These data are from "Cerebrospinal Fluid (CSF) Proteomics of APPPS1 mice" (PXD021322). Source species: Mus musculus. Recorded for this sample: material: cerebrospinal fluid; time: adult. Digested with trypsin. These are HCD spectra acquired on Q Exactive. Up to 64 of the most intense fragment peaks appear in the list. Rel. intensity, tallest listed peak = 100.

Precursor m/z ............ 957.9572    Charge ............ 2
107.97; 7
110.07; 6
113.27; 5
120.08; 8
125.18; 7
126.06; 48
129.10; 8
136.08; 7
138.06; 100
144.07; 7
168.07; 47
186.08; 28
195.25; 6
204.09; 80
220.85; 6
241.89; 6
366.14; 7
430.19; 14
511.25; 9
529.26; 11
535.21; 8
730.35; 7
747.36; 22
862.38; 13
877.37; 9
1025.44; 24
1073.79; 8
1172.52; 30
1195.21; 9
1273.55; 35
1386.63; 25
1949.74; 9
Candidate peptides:
1. IGSGDVLTFYDGDDLTAR, 90%
Modified residues: none; Precursor error: -0.4 ppm; Explained intensity: 33%; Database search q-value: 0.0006; Measured neutral mass: 1913.900 Da; Order taken from the database: I1-D5, G12-R18
Assigned peaks: 120.08 [imm(F)], 136.08 [imm(Y)], 430.19 [b5], 511.25 [b6-H2O], 529.26 [b6], 730.35 [y7-NH3], 747.36 [y7], 862.38 [y8], 1025.44 [y9], 1172.52 [y10], 1273.55 [y11], 1386.63 [y12]